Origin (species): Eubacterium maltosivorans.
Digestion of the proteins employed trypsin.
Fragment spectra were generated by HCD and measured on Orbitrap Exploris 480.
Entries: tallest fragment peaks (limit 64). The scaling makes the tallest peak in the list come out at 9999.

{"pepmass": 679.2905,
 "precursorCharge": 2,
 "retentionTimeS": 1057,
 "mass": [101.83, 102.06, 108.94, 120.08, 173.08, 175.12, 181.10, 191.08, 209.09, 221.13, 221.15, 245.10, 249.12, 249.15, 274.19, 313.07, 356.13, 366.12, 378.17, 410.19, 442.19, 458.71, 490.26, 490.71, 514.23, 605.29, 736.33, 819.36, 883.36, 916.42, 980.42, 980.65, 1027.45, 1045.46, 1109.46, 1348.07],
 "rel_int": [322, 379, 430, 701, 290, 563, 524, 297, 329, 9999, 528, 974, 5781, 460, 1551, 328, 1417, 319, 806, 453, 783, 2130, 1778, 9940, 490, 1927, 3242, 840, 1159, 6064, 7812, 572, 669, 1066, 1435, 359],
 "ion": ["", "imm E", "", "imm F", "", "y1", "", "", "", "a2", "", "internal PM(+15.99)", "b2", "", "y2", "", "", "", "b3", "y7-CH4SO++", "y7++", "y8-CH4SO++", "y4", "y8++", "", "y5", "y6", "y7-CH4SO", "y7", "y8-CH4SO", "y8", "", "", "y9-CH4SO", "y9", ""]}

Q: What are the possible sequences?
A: TFEPM(+15.99)MDSEVR
Confidence: 0.98

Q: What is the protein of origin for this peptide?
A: Glycerol kinase (glpK, A0A4P9C9B7), residues 467 to 477.

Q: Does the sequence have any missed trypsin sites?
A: No missed cleavages.

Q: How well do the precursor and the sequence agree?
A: The theoretical value, m/z 679.2918, yields a relative error of -1.9 ppm.

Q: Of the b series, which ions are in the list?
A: b2 and b3.